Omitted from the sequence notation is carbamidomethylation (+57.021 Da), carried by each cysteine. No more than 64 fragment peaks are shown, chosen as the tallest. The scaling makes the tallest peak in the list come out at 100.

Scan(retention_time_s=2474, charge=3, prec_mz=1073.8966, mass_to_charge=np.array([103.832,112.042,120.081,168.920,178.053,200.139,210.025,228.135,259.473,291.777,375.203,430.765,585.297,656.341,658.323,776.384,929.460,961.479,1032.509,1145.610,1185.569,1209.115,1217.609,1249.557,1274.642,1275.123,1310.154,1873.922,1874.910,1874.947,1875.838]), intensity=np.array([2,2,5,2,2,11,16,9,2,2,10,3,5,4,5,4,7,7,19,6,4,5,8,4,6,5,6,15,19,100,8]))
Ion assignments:
- 658.323: y6
- 961.479: y9 +GFV
- 1032.509: y10 +A
- 1145.610: y11 +L
- 1874.947: y18
- 1217.609: y23²⁺
- 228.135: b2 +NL
- 375.203: b3 +F
- 929.460: y18-NH3²⁺
- 1209.115: y23-NH3²⁺
- 585.297: b5-NH3
- 656.341: b6-NH3
- 200.139: a2
- 120.081: imm F
Peptide candidates:
1. NLFNLAIQNFAVPGDKNFALAGFVSNPANR (90%)
PTMs: none
Molecular formula: C147H223N41O41
Monoisotopic mass: 3218.6625 Da
Matched intensity: 66%
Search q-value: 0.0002
From protein: Actin-related protein 2/3 complex subunit 3 (ACA1_149260, L8HDC1)
Location: 81-110
Neutral mass: 3218.668 Da
Residues whose order the peaks leave open: N1-L2, N4-I7, Q8-V12, P13-A19, G22-V24, S25-R30

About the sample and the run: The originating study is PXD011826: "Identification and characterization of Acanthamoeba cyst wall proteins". The sample comes from Acanthamoeba castellanii str. Neff. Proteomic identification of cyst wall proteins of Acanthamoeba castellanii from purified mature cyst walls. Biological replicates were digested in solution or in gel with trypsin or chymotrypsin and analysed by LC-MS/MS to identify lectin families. The sample: strain: Neff; material: purified mature cyst walls. Proteolysis was carried out with trypsin.